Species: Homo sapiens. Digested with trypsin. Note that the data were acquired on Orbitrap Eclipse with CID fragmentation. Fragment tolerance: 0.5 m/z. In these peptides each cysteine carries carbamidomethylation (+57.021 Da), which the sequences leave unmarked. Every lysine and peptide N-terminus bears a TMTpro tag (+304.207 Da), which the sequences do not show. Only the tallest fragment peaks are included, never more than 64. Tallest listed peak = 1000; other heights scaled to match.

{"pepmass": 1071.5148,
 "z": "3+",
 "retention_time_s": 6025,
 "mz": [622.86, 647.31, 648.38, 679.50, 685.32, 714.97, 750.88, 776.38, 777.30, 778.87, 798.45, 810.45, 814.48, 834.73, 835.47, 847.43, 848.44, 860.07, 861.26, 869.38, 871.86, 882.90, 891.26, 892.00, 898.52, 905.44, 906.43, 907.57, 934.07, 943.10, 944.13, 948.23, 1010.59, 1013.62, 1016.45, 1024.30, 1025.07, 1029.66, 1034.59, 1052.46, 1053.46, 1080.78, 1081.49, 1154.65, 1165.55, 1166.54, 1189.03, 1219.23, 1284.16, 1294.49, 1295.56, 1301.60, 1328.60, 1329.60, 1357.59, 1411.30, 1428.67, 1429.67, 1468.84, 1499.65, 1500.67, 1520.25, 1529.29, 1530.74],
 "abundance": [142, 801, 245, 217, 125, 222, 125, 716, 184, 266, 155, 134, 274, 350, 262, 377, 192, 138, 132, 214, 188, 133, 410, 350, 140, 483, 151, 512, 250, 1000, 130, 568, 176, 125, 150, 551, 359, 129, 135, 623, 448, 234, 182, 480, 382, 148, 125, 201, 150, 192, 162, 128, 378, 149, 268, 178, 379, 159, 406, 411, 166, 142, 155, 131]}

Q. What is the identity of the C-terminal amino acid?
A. The residue is arginine (R).

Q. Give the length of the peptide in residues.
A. Peptide length = 27 residues.

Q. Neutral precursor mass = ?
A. Taking the proton mass 1.00728 off the m/z and then multiplying by 3 gives 3211.523 Da.

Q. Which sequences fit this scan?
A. CGYLANM[Oxidation]GGLAAGADAAYIFEEPFDIR (99%)

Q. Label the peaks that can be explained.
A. y5 = 647.31; y6 = 776.38; y7 = 905.44; y8 = 1052.46; y9 = 1165.55; y10 = 1328.60; y19++ = 1013.62; b3 = 685.32; b4 = 798.45; b5 = 869.38; b10 = 1357.59; b11 = 1428.67; b12 = 1499.65; b13++ = 778.87; b14++ = 814.48; b15++ = 871.86; b16++ = 907.57; b17++ = 943.10; b18++ = 1024.30; b19++ = 1081.49; b20++ = 1154.65; b21++ = 1219.23; b16-H2O++ = 898.52; b17-H2O++ = 934.07; y5 iso1 = 648.38; y6 iso1 = 777.30; y7 iso1 = 906.43; y8 iso1 = 1053.46; y9 iso1 = 1166.54; y10 iso1 = 1329.60; b11 iso1 = 1429.67; b12 iso1 = 1500.67

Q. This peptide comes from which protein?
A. ATP-dependent 6-phosphofructokinase, platelet type (PFKP, Q01813), residues 587 to 613.